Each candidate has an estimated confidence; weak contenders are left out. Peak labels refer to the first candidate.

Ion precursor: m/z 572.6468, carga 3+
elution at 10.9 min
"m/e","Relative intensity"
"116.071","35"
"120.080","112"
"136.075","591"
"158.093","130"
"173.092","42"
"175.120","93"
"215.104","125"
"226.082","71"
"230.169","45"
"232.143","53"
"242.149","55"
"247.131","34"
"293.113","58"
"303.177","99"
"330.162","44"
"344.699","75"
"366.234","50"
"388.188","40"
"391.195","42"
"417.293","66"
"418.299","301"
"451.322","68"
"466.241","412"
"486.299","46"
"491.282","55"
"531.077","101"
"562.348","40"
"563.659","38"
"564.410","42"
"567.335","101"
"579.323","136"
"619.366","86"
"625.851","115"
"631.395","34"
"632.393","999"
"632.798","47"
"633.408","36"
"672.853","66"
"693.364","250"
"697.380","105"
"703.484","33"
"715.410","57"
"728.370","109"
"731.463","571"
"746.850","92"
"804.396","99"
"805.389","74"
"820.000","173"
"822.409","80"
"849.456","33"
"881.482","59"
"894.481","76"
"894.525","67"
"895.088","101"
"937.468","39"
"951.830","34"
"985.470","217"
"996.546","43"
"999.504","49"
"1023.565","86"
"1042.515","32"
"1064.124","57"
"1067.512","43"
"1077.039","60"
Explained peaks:
- 175.120: y1
- 232.143: y2
- 303.177: y3
- 466.241: y4
- 579.323: y5
- 693.364: y6
- 822.409: y7
- 985.470: y8
- 418.299: b1
- 632.393: b3
- 731.463: b4
- 894.525: b5
- 1023.565: b6
- 158.093: y1-NH3
- 804.396: y7-H2O
- 805.389: y7-NH3
- 1067.512: y9-NH3
- 215.104: internal VD
- 293.113: internal YE
- 391.195: internal NLY
- 136.075: Y immonium
Interpretation: (tmtpro)-IVDVYENLYAGR
Posterior probability: 0.99
Other candidates: none in contention
Modified residues: a TMTpro tag on the N-terminus | Theoretical neutral mass: 1714.9215 Da | Precursor mass error: -1.7 ppm | Share of listed intensity explained: 63% | Protein: MAP kinase-activated protein kinase 2 (MAPKAPK2, P49137) | Residues: 120-131 | Order not shown by the fragments: V2-D3

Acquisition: Sample organism: Homo sapiens. Recorded for this sample: run type: fraction series; material: spinal cord tissue; extract: high-pH reversed-phase peptide fraction; fraction: 87. Proteins were cut into peptides with trypsin. Instrument used: Orbitrap Astral. Fragmentation used: HCD.